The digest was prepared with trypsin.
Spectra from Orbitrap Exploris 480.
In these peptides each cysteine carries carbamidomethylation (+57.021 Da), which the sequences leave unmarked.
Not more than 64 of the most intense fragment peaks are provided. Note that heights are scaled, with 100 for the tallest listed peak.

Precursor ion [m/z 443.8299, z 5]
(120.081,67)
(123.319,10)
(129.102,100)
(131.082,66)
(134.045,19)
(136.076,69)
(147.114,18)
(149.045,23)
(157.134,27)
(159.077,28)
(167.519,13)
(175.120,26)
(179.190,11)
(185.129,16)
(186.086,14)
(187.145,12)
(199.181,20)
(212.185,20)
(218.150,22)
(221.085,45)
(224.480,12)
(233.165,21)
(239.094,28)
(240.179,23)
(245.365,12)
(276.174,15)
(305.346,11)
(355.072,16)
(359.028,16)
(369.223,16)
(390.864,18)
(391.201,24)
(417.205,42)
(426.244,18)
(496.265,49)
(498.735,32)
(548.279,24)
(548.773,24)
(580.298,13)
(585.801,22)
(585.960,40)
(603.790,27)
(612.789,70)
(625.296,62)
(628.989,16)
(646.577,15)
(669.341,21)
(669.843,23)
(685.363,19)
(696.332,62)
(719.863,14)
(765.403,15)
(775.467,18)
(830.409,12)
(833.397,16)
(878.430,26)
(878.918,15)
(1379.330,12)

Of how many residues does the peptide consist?
Peptide length = 19 residues.

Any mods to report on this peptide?
No modifications to list.

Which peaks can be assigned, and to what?
y10 2+ at 612.789, Y immonium at 136.076, F immonium at 120.081, y5 at 625.296, y6 at 696.332, y4 at 496.265, y7 2+ at 417.205, y15 3+ at 585.960, y8 2+ at 498.735, y10-H2O 2+ at 603.790, a2 at 157.134, y15 2+ at 878.430, y1 at 175.120, y9 2+ at 548.279, y11 2+ isotope at 669.843, y11 2+ at 669.341, b2 at 185.129, y7 at 833.397, int(FK) at 276.174, y12 2+ at 719.863

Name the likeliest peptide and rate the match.
IAFKPGYTLEVYHAEPSHR
Posterior probability: 0.99

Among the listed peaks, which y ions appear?
y1, y4, y5, y6, y7, y8, y9, y10, y11, y12 and y15.